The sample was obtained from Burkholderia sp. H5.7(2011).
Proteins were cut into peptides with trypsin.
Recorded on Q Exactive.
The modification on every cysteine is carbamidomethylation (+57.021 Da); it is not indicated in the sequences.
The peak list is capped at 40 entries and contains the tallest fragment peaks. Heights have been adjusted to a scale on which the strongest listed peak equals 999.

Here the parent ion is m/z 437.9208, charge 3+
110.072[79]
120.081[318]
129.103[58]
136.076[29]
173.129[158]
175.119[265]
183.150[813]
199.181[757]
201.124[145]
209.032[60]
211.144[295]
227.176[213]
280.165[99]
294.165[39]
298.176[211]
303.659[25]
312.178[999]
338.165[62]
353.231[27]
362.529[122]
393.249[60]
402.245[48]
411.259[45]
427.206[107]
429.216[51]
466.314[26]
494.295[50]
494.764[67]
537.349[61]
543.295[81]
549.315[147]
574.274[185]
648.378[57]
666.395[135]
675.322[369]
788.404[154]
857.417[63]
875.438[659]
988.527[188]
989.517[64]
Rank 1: LLPLSLTFDHR (almost certain, 99%)
Modified residues: none; Chemical formula: C61H98N16O16; Cleavages seen: 9 of 10; Neutral mass: 1310.741 Da
Explained peaks:
110.072[79] <immonium H>
120.081[318] <immonium F>
129.103[58] <unknown>
136.076[29] <unknown>
173.129[158] <int(LS-CO)>
175.119[265] <y1>
183.150[813] <int(LP-CO)>
199.181[757] <a2>
201.124[145] <int(LS)>
209.032[60] <unknown>
211.144[295] <int(LP)>
227.176[213] <b2>
280.165[99] <int(PLS-H2O)>
294.165[39] <unknown>
298.176[211] <int(PLS)>
303.659[25] <unknown>
312.178[999] <y2>
338.165[62] <y5++>
353.231[27] <unknown>
362.529[122] <y9+++>
393.249[60] <unknown>
402.245[48] <unknown>
411.259[45] <int(LPLS)>
427.206[107] <y3>
429.216[51] <y7-H2O++>
466.314[26] <unknown>
494.295[50] <unknown>
494.764[67] <y8++>
537.349[61] <unknown>
543.295[81] <y9++>
549.315[147] <unknown>
574.274[185] <y4>
648.378[57] <unknown>
666.395[135] <unknown>
675.322[369] <y5>
788.404[154] <y6>
857.417[63] <unknown>
875.438[659] <y7>
988.527[188] <y8>
989.517[64] <unknown>